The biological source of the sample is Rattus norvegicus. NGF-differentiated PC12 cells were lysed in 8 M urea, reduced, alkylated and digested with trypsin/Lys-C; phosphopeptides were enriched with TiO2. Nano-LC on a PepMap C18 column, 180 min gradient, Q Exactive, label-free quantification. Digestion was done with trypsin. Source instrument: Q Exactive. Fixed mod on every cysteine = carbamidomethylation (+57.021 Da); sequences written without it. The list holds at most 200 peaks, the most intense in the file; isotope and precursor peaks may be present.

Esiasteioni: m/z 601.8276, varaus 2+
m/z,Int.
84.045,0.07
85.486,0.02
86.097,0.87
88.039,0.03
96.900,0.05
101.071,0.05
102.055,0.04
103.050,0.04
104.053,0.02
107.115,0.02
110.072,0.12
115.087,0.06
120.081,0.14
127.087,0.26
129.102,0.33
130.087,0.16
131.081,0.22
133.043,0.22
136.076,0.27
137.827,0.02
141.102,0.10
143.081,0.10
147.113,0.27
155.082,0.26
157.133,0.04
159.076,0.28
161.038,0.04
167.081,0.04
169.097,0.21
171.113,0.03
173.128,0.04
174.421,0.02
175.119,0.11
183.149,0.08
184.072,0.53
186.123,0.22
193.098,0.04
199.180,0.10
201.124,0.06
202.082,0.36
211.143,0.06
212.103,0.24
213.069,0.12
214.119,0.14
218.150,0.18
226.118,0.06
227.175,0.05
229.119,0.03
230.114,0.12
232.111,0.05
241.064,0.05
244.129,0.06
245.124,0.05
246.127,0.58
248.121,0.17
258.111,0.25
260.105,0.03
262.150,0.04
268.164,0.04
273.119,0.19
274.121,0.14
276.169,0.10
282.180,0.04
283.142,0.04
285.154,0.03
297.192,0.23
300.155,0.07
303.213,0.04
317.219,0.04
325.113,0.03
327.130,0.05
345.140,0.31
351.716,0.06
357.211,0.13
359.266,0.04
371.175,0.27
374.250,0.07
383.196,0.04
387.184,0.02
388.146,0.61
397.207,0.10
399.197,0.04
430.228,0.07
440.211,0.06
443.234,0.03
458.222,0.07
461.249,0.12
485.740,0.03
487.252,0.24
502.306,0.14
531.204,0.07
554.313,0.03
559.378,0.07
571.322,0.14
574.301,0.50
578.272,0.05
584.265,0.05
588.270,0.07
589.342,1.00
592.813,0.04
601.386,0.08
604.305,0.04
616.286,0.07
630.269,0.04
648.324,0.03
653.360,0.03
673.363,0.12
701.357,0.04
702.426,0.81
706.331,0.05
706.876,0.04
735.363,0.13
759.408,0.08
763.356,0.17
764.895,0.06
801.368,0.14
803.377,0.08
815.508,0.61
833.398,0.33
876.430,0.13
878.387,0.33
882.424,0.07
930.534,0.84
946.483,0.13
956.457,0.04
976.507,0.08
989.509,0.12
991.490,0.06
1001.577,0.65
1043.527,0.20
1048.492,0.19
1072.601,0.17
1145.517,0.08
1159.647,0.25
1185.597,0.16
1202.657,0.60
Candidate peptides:
  [+43.0058]-SAADLISQARK: probable, 90%
Calculated mass: 1201.6415 Da | Mass error: -0.7 ppm | Share of listed intensity explained: 39% | Bonds covered: 10 of 10 | From protein: Dihydropyrimidinase-related protein 3 (Dpysl3, Q62952) | Protein positions: 259-269 | Order taken from the database: none
Assigned peaks: 84.045 [imm Q-NH3], 86.097 [imm L/I], 88.039 [imm D], 101.071 [imm Q], 103.050 [a1], 129.102 [y1-H2O], 130.087 [y1-NH3], 147.113 [y1], 184.072 [b2-H2O], 202.082 [b2], 245.124 [a3], 273.119 [b3], 300.155 [int ADL], 303.213 [y2], 351.716 [y6²⁺], 374.250 [y3], 388.146 [b4], 443.234 [int SQAR], 502.306 [y4], 589.342 [y5], 702.426 [y6], 815.508 [y7], 882.424 [b9-H2O], 930.534 [y8], 1001.577 [y9], 1072.601 [y10]